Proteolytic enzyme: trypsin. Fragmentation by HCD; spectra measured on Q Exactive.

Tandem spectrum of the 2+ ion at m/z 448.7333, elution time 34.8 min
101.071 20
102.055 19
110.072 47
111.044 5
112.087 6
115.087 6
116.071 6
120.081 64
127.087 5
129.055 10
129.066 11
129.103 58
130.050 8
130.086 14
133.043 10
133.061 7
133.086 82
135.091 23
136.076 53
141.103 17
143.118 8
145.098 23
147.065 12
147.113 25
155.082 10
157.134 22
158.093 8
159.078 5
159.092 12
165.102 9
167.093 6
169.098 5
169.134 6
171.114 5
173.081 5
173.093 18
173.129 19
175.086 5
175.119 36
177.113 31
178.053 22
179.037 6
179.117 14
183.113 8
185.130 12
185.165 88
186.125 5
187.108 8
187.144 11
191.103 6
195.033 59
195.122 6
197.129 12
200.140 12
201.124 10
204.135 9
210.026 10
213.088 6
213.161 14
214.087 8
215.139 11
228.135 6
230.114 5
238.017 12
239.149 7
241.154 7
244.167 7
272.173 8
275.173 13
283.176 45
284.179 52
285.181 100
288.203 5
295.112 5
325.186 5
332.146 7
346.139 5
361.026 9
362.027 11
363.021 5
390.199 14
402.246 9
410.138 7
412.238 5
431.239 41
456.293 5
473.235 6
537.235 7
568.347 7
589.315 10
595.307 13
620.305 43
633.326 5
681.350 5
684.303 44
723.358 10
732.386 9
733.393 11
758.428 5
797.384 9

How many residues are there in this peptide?
Number of residues: 8.

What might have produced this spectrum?
VIFM(ox)DAGK, 0.99

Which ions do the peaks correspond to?
immonium F (120.081), y1-H2O (129.103), y1-NH3 (130.086), y1 (147.113), a2 (185.165), y2-H2O (186.125), y2-NH3 (187.108), y2 (204.135), b2 (213.161), y3 (275.173), y4 (390.199), y5-CH4SO (473.235), y5 (537.235), y6-CH4SO (620.305), y6 (684.303), y7-CH4SO (733.393), y7 (797.384)

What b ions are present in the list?
b2.

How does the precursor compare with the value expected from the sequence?
The theoretical value, m/z 448.7309, yields a relative error of +5.2 ppm.